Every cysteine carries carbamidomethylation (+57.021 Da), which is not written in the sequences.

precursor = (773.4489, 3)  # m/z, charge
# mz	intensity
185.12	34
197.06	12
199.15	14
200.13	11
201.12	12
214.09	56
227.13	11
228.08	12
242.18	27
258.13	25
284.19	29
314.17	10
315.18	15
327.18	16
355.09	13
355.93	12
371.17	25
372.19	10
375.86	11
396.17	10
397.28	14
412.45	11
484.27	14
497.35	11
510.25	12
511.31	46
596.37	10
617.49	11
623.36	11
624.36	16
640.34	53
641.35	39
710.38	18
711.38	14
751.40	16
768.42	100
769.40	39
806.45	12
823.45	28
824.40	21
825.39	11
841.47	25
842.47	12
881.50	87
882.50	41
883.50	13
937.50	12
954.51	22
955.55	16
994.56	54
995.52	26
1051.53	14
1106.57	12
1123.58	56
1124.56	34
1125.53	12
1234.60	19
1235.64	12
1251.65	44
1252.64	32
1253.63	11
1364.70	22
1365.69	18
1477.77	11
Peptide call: VNISNISIIIQELLQENIVR[+10.0083] [almost certain, 99%]
PTMs: a heavy SILAC label on R20 | Molecular formula: C96[13C]6H178N24[15N]4O32 | Monoisotopic mass: 2317.3245 Da | Mass error: +0.2 ppm | Protein match: Pre-mRNA-splicing factor CWC22 homolog (CWC22, Q9HCG8) | Taxon: Homo sapiens
Identified fragments: y1 (185.12), b2-17 (197.06), y3^2 (199.15), b2 (214.09), y2 (284.19), b3 (327.18), b4-18 (396.17), y3 (397.28), b5-18 (510.25), y4 (511.31), y10-18^2 (617.49), b6-18 or y5-17 (623.36), b6-17 (624.36), y5 (640.34), b7-18 or b13-18^2 (710.38), y6-17 (751.40), y6 (768.42), y6 iso1 (769.40), b8-18 (823.45), b8 (841.47), b8 iso1 (842.47), y7 (881.50), y7 iso1 (882.50), b9-17 (937.50), b9 (954.51), b9 iso1 (955.55), y8 (994.56), y8 iso1 (995.52), y9-17 (1106.57), y9 (1123.58), y9 iso1 (1124.56), y10 (1251.65), y10 iso1 (1252.64), y11 (1364.70), y11 iso1 (1365.69), y12 (1477.77)

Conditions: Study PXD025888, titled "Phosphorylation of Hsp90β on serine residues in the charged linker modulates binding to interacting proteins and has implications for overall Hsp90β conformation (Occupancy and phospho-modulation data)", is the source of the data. The biological source of the sample is Homo sapiens. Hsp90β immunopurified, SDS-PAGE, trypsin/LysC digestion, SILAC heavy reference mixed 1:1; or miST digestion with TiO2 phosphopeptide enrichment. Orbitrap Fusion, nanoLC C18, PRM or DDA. The experiment used Orbitrap Fusion as its mass spectrometer. Fragments were measured at unit resolution, so match them within 0.5 m/z.